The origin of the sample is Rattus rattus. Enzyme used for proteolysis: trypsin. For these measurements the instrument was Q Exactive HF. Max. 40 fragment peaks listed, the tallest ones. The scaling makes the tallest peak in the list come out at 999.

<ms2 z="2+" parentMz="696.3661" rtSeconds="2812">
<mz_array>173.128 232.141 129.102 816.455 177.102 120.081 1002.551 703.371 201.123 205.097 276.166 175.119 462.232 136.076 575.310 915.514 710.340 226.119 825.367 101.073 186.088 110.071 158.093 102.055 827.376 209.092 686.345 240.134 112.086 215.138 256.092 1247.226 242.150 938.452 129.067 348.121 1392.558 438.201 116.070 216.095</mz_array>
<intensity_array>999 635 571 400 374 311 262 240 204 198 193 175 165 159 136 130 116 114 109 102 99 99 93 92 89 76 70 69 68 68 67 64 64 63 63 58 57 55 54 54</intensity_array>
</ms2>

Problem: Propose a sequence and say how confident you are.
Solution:
1. GFGQSVIQLGETR: confident, 99%

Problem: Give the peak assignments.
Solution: 816.455 y7; 177.102 a2; 120.081 F immonium; 1002.551 y9; 703.371 y6; 205.097 b2; 276.166 y2; 175.119 y1; 462.232 y4; 575.310 y5; 915.514 y8; 158.093 y1-NH3; 102.055 E immonium; 686.345 y6-NH3; 112.086 R-NH3 immonium